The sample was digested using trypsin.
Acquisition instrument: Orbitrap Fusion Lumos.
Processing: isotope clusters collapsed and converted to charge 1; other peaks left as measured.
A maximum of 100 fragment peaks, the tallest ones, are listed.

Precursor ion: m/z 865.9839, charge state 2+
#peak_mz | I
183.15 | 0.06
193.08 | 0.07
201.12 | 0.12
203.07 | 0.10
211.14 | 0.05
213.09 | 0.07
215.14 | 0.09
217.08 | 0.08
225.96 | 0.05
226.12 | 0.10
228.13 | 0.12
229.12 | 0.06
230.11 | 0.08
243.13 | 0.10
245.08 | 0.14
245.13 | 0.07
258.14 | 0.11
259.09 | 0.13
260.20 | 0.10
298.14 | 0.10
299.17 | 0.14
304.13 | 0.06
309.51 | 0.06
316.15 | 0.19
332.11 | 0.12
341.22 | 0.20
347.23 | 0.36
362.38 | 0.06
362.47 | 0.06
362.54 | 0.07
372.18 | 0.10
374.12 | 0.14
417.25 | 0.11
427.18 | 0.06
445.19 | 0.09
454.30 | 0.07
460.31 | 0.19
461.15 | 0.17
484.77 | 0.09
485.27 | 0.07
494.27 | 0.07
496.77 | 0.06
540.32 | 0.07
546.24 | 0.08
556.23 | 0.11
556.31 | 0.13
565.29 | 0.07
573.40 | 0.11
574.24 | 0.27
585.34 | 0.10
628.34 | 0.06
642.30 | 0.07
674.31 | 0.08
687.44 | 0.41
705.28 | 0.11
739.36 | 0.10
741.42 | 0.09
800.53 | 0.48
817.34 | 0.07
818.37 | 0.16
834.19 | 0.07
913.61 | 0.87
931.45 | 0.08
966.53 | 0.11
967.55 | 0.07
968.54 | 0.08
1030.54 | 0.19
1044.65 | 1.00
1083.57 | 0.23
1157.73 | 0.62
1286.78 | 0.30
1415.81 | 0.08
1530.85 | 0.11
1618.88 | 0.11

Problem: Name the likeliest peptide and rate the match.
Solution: ISDEELMLLNLISLK
Est. probability: 0.99

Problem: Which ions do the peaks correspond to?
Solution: 201.12 -> b_2, 203.07 -> internal-SD, 215.14 -> internal-EL-28, 217.08 -> internal-DE-28, 228.13 -> internal-LN, 243.13 -> internal-EL, 245.08 -> internal-DE, 245.13 -> internal-LM, 259.09 -> internal-EE, 260.20 -> y_2, 298.14 -> b_3-18, 316.15 -> b_3, 332.11 -> internal-SDE, 341.22 -> internal-LLN, 347.23 -> y_3, 372.18 -> internal-EEL, 374.12 -> internal-DEE, 427.18 -> b_4-18, 445.19 -> b_4, 454.30 -> internal-LLNL, 460.31 -> y_4, 461.15 -> internal-SDEE, 546.24 -> a_5, 556.23 -> b_5-18, 573.40 -> y_5, 574.24 -> b_5, 687.44 -> y_6, 800.53 -> y_7, 818.37 -> b_7, 913.61 -> y_8, 931.45 -> b_8, 1044.65 -> y_9, 1157.73 -> y_10, 1286.78 -> y_11, 1415.81 -> y_12, 1530.85 -> y_13

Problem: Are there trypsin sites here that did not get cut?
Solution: None present.

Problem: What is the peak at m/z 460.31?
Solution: m/z 460.31 is labelled y_4, which refers to the last 4 residues (ISLK), charge 1+.

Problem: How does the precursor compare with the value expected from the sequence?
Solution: A theoretical m/z of 865.9841 puts the error at -0.2 ppm.

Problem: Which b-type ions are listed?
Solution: b2, b3, b4, b5, b7 and b8.